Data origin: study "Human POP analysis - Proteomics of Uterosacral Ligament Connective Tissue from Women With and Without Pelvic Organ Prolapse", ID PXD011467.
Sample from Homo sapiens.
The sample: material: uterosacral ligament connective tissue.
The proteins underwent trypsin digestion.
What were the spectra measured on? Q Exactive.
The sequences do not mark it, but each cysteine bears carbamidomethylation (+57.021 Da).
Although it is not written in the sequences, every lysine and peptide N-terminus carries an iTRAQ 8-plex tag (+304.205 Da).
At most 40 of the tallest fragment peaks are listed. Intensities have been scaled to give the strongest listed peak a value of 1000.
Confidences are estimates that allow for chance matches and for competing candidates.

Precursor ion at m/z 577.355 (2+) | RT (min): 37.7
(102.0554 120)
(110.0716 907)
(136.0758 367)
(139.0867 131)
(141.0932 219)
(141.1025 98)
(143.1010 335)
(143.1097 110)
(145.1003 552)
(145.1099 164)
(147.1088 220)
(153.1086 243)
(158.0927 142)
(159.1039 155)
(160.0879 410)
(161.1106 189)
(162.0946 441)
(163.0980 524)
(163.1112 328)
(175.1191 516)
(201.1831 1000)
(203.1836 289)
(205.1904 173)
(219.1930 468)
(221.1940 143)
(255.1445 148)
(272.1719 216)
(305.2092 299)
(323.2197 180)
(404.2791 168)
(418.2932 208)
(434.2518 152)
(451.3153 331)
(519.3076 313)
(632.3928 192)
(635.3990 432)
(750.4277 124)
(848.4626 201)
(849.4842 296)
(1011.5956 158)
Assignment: VDLHLPR
Confidence: high, 99%
Other contenders: n/a
Modified residues: only the fixed ones
Share of listed intensity explained: 27%
Observed mass: 1152.695 Da
Order taken from the database: H4-L5
Peak identities: imm. H at 110.0716, y1-NH3 at 158.0927, y1 at 175.1191, y2-NH3 at 255.1445, y2 at 272.1719, b1 at 404.2791, b2 at 519.3076, b3 at 632.3928, y5 at 635.3990, y6 at 750.4277